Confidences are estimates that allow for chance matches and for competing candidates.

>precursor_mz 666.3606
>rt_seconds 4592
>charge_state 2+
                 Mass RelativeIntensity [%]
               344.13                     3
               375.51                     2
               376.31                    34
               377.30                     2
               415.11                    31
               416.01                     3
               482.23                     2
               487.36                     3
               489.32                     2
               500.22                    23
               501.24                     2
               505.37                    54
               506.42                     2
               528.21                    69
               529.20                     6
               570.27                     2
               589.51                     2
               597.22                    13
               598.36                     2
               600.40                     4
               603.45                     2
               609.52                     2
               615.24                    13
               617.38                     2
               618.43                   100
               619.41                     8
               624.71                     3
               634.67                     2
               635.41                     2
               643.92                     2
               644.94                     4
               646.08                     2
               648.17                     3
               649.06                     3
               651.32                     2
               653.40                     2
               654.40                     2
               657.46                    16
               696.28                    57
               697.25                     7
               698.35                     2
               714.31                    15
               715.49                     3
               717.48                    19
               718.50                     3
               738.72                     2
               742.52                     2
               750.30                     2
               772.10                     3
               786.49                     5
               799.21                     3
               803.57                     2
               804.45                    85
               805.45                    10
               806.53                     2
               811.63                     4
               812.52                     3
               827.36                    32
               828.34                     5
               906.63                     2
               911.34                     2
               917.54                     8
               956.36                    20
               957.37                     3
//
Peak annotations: b2 (344.13) | y1 (376.31) | y1 M+1 (377.30) | b3 (415.11) | b3 M+1 (416.01) | y2-H2O (487.36) | a4 (500.22) | y2 (505.37) | y2 M+1 (506.42) | b4 (528.21) | b4 M+1 (529.20) | b5-H2O (597.22) | b5-H2O M+1 (598.36) | y3-H2O (600.40) | b5 (615.24) | y3 (618.43) | y3 M+1 (619.41) | p-H2O^2 (657.46) | b6-H2O (696.28) | b6-H2O M+1 (697.25) | b6 (714.31) | b6 M+1 (715.49) | y4 (717.48) | y4 M+1 (718.50) | y5-H2O (786.49) | y5 (804.45) | y5 M+1 (805.45) | b7 (827.36) | b7 M+1 (828.34) | y6 (917.54) | b8 (956.36) | b8 M+1 (957.37)
Peptide: C[Nethylmaleimide]DAISVLEK[TMT6plex]
Probability: 0.99
Also possible: none found
Modified residues: N-ethylmaleimide on C1 and a TMT 6/10/11-plex tag on K9
Chemical formula: C55[13C]4H99N12[15N]O19S
Precursor error: +4.6 ppm
Cleavages seen: 7 of 8
Neutral mass: 1330.707 Da
Stretches of unproven order: C1-D2

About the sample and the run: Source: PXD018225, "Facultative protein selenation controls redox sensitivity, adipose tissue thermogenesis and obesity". The sample derives from Mus musculus. Digestion of the proteins employed trypsin. Spectra from LTQ Orbitrap Velos, fragmentation method CID. Low-resolution MS/MS; allow 0.5 m/z on fragment masses.